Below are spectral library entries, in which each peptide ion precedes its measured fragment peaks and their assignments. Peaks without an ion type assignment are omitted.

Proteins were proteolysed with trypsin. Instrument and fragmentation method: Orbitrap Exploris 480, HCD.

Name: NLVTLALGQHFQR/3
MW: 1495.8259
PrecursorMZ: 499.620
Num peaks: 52
101.072 19 imm Q
110.072 12 imm H
157.135 67 int LA-CO
173.129 54 int VT-CO
175.120 75 y1
183.114 215 int VT-H2O
185.130 75 int LA
185.165 57 int LV-CO
187.145 272 int TL-CO
200.140 999 a2
201.122 83 int VT
211.109 18 b2-NH3
213.160 20 int LV
215.140 167 int TL
228.135 339 b2
242.154 14 int ALG
268.168 58 int TLA-H2O
285.135 11 int HF
286.179 172 int TLA
294.158 28 y4++
296.198 129 int LVT-H2O
298.214 12 int LAL
299.174 10 int LGQ
303.180 70 y2
309.197 16 b3-H2O
310.177 29 b3-NH3
314.208 50 int LVT
327.204 133 b3
385.246 81 int VTLA
386.698 157 y6++
399.262 39 int TLAL
428.254 11 b4
434.730 26 y7-NH3++
443.241 234 y7++
450.248 143 y3
470.247 21 y8-NH3++
478.759 398 y8++
535.301 260 y9++
576.819 33 y10-H2O++
585.826 377 y10++
587.308 215 y4
626.357 32 y11-H2O++
635.359 184 y11++
698.345 16 y5-NH3
715.366 112 y5
755.365 52 y6-NH3
772.389 758 y6
868.450 36 y7-NH3
885.475 375 y7
956.512 500 y8
1069.597 115 y9
1170.648 28 y10
Estimated confidence: confident